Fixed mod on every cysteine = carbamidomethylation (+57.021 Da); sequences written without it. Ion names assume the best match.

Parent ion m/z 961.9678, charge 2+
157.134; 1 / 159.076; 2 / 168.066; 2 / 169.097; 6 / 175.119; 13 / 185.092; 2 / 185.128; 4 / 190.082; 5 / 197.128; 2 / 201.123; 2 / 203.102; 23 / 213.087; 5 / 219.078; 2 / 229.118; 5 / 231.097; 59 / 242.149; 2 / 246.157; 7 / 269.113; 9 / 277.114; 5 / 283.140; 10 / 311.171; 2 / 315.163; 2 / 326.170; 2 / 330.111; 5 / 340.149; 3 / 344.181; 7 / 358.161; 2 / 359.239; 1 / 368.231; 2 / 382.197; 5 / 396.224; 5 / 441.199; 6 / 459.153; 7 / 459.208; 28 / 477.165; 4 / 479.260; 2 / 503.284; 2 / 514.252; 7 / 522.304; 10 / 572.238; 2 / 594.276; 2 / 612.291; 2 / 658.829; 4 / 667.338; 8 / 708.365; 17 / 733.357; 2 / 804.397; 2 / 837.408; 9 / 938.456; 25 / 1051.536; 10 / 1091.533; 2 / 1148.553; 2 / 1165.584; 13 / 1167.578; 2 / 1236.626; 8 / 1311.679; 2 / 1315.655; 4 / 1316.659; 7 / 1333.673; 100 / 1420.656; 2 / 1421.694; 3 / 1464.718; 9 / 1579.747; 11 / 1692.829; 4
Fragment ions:
y1+ 175.119
y2+ 246.157
y3+ 359.239
y4+ 522.304
y6+ 708.365
y7+ 837.408
y8+ 938.456
y9+ 1051.536
y10+ 1165.584
y11+ 1236.626
y12+ 1333.673
y12++ 667.338
y13+ 1464.718
y14+ 1579.747
y15+ 1692.829
b2+ 231.097
b3+ 344.181
b4+ 459.208
y10-NH3+ 1148.553
y12-H2O+ 1315.655
y12-NH3+ 1316.659
y12-NH3++ 658.829
b2-H2O+ 213.087
b3-H2O+ 326.170
b4-H2O+ 441.199
b5-H2O+ 572.238
a2+ 203.102
internal-IA-CO 157.134
internal-PA 169.097
internal-IA 185.128
internal-ID-CO 201.123
internal-ID 229.118
internal-PAN 283.140
internal-EID-H2O 340.149
internal-EID 358.161
internal-PANL 396.224
Peptide call: TEIDMPANLTEGEYIAR
Match confidence: probable
Elemental formula: C82H131N21O30S; Calculated mass: 1921.9091 Da; Mass error: +6.2 ppm; Protein: Transmembrane protein (SPO0374, Q5LXF2)

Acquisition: Species listed for the study: Alteromonas macleodii and Ruegeria pomeroyi DSS-3. The sample: strain: DSS-3; material: cells; medium: acetate. Cleaved with trypsin. MS instrument: Orbitrap Fusion.